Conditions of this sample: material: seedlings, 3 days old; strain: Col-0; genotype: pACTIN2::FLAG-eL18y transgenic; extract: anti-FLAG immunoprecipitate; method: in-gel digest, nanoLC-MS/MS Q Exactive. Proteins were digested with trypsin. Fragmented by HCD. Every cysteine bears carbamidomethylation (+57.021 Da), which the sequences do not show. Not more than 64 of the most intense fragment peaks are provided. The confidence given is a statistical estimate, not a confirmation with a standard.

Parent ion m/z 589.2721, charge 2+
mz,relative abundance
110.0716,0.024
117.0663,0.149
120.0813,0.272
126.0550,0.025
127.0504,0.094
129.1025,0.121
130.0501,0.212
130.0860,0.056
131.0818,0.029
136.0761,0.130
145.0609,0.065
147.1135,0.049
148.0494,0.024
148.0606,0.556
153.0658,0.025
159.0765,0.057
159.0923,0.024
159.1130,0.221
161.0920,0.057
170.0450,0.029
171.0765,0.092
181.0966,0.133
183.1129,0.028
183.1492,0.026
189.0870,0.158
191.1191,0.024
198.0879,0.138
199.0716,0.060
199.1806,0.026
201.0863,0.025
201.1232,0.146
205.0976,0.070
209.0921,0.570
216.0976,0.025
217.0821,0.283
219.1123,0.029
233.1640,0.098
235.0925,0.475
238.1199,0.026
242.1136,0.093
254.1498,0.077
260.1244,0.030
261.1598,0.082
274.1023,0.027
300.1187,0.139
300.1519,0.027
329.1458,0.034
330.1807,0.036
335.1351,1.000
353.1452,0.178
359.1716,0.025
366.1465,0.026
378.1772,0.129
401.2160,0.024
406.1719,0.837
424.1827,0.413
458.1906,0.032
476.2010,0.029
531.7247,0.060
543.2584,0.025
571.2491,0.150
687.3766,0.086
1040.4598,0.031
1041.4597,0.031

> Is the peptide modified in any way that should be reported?
The answer is yes: cyclisation to pyroglutamate on the N-terminus.

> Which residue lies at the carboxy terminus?
Glutamate (E)

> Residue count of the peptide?
12 residues in total.

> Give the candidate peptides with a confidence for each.
  [-17.0265]-QPGSAFISATSE [confident, 99%]

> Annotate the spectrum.
GS-28 internal at 117.07, immonium F at 120.08, GS-18 internal at 127.05, y_1-18 at 130.05, SA-28 internal at 131.08, GS internal at 145.06, y_1 at 148.06, SA internal at 159.08, TS-28 internal at 161.09, TS-18 internal at 171.08, a_2 at 181.10, IS-18 internal at 183.11, TS internal at 189.09, AF-28 internal at 191.12, GSA-18 internal at 198.09, IS internal at 201.12, b_2 at 209.09, GSA internal at 216.10, y_2-18 at 217.08, AF internal at 219.11, FI-28 internal at 233.16, y_2 at 235.09, a_3 at 238.12, PGS internal at 242.11, SAT internal at 260.12, FI internal at 261.16, b_4-18 at 335.14, b_4 at 353.15, b_5-18 at 406.17, b_5 at 424.18, y_5-18 at 476.20, a_6 at 543.26, b_6 at 571.25

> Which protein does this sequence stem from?
Large ribosomal subunit protein uL16x (RPL10C, Q93W22), residues 210 to 221 (shared; other genes: 1).

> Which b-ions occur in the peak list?
b2, b4, b5 and b6.